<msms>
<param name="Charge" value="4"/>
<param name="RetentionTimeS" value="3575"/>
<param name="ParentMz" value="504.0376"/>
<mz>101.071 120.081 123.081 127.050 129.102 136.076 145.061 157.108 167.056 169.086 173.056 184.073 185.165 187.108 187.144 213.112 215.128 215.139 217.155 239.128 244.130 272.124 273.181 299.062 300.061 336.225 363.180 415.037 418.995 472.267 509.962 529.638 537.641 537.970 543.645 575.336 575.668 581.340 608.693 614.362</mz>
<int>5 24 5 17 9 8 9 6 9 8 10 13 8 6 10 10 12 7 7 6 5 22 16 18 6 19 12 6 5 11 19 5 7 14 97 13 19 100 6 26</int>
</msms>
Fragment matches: a2 = 145.06, y1-H2O = 157.11, b2 = 173.06, int LT-CO = 187.14, int LT = 215.14, a3 = 244.13, b3 = 272.12, y5++ = 336.23, y11+++ = 472.27, y12+++ = 509.96, y13+++ = 543.65, y14+++ = 581.34, y15+++ = 614.36
Possible sequences:
1. GDVLTLLESEREARRLR, probability 0.90
Chemical formula: C84H149N29O28 | Precursor mass error: +4.3 ppm | Explained intensity: 55% | Bonds covered: 6 of 16 | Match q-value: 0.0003 | Observed mass: 2012.121 Da

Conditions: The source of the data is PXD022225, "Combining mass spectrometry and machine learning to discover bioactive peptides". Species sampled: Mus musculus. The peptides were not produced by a protease digestion step. Method used for fragmentation: HCD.